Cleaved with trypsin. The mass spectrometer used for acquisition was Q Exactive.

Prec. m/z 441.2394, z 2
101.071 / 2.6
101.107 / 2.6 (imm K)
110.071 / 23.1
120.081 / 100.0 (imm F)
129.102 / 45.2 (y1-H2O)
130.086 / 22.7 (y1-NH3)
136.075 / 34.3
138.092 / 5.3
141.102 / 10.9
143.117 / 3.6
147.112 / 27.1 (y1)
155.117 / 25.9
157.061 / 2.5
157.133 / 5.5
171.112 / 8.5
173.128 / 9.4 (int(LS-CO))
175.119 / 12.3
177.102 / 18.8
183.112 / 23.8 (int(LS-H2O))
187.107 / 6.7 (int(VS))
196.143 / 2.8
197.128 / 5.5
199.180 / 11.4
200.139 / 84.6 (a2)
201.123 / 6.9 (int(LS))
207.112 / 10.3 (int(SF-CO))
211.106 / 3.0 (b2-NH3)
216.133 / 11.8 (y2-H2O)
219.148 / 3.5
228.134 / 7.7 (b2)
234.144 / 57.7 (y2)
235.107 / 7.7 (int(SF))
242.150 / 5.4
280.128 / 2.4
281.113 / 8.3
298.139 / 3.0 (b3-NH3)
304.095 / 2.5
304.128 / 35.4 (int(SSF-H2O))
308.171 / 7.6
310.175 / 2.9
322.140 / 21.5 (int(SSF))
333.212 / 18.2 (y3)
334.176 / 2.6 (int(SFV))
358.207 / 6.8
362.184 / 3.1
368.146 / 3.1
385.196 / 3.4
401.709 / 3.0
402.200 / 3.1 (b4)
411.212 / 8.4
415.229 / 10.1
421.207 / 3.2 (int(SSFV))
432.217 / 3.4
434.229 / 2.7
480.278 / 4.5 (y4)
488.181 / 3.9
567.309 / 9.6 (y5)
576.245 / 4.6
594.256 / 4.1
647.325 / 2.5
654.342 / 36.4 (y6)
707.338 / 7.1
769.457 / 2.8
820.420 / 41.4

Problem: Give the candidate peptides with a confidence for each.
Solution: NLSSFVSK
Probability correct: 0.99
Close rivals: none in contention
Probably mixed in: IGALIGPGGK, charge 2, m/z 441.77; its peaks: b2 171.112, b3 242.150, y4 358.207, y5 415.229, y9 769.457